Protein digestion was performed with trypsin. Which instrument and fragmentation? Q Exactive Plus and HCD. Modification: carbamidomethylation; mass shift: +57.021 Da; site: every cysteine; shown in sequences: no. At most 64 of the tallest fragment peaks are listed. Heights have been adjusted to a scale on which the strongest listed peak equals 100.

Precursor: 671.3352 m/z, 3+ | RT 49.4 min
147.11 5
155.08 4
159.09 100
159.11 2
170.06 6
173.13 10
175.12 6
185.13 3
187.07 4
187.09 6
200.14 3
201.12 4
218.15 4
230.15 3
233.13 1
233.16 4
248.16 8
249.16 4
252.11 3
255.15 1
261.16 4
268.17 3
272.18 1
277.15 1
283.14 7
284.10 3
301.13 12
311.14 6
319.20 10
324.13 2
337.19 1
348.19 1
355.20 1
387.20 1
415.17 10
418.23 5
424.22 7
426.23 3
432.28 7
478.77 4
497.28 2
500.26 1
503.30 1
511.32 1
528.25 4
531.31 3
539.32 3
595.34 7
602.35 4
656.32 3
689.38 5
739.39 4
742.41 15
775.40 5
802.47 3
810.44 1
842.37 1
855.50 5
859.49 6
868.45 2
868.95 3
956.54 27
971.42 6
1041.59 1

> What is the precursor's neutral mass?
2010.984 Da. Working: subtract the proton mass 1.00728 from the m/z, then multiply by 3.

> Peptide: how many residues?
Number of residues: 16.

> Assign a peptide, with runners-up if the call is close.
YHNIQGEEWLFYIATK - very strong, 99%

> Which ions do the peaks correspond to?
{"y1": 147.11, "imm W": 159.09, "internal-IA": 185.13, "internal-GE": 187.07, "y2-H2O": 230.15, "internal-LF-CO": 233.16, "y2": 248.16, "internal-YI-CO": 249.16, "internal-HN": 252.11, "internal-LF": 261.16, "internal-YI": 277.15, "internal-FY-CO": 283.14, "b2": 301.13, "internal-FY": 311.14, "y3": 319.20, "internal-YIA": 348.19, "b3": 415.17, "internal-LFY": 424.22, "y4": 432.28, "a4": 500.26, "b4": 528.25, "y5": 595.34, "b5": 656.32, "y6": 742.41, "b7": 842.37, "y7": 855.50, "b8": 971.42, "y8": 1041.59}

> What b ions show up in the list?
b2, b3, b4, b5, b7 and b8.

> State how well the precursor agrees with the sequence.
The mass error is -0.1 ppm, as the calculated m/z is 671.3353.